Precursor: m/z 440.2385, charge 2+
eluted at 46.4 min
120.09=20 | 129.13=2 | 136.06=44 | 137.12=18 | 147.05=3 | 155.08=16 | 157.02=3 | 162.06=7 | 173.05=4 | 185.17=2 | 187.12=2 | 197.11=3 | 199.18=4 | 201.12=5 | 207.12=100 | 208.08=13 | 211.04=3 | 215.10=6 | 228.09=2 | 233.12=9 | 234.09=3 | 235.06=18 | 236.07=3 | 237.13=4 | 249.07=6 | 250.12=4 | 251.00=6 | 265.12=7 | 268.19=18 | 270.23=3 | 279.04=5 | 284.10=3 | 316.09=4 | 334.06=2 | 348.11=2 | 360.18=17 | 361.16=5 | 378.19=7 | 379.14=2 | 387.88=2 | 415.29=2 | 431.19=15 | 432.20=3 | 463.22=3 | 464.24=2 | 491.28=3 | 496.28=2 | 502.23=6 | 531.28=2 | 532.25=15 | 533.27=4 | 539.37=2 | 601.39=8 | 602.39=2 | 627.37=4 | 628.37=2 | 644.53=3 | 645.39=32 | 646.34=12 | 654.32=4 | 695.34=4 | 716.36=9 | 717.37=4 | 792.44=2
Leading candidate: YDVSFLK(+8.01)
Estimated confidence: very high, 99%
Precursor error: -0.5 ppm
Cleavages seen: 6 of 6
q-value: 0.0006
Protein match: ATP-dependent helicase FUN30 (FUN30, P31380)
Location: 687-693
Protein's organism: Saccharomyces cerevisiae
Measured neutral mass: 878.462 Da
Order not shown by the fragments: none
Assignments:
120.09=20 imm. F | 129.13=2 ? | 136.06=44 ? | 137.12=18 ? | 147.05=3 ? | 155.08=16 y1 | 157.02=3 ? | 162.06=7 ? | 173.05=4 ? | 185.17=2 ? | 187.12=2 ? | 197.11=3 ? | 199.18=4 ? | 201.12=5 ? | 207.12=100 ? | 208.08=13 ? | 211.04=3 ? | 215.10=6 ? | 228.09=2 ? | 233.12=9 ? | 234.09=3 ? | 235.06=18 ? | 236.07=3 ? | 237.13=4 ? | 249.07=6 ? | 250.12=4 ? | 251.00=6 ? | 265.12=7 ? | 268.19=18 y2 | 270.23=3 ? | 279.04=5 b2 | 284.10=3 ? | 316.09=4 ? | 334.06=2 ? | 348.11=2 ? | 360.18=17 b3-H2O | 361.16=5 b3-H2O 13C | 378.19=7 b3 | 379.14=2 b3 13C | 387.88=2 ? | 415.29=2 y3 | 431.19=15 prec-H2O++ | 432.20=3 ? | 463.22=3 ? | 464.24=2 ? | 491.28=3 ? | 496.28=2 ? | 502.23=6 y4 | 531.28=2 ? | 532.25=15 ? | 533.27=4 ? | 539.37=2 ? | 601.39=8 y5 | 602.39=2 y5 13C | 627.37=4 ? | 628.37=2 ? | 644.53=3 ? | 645.39=32 ? | 646.34=12 ? | 654.32=4 ? | 695.34=4 ? | 716.36=9 y6 | 717.37=4 y6 13C | 792.44=2 ?

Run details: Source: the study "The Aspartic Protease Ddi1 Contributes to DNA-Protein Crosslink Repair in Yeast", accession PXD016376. This one is from Saccharomyces cerevisiae. The study asks whether the conserved aspartic protease Ddi1 helps repair DNA-protein crosslinks in budding yeast. Chromatin from yeast lacking WSS1 and DDI1, complemented with either wild-type DDI1 or the protease-dead ddi1-D220A and treated with hydroxyurea, was compared by SILAC proteomics. Experimental condition: material: chromatin fraction. Digest: trypsin. The measurements used Orbitrap Fusion as the mass spectrometer and HCD for fragmentation. Fragment tolerance: 0.5 m/z.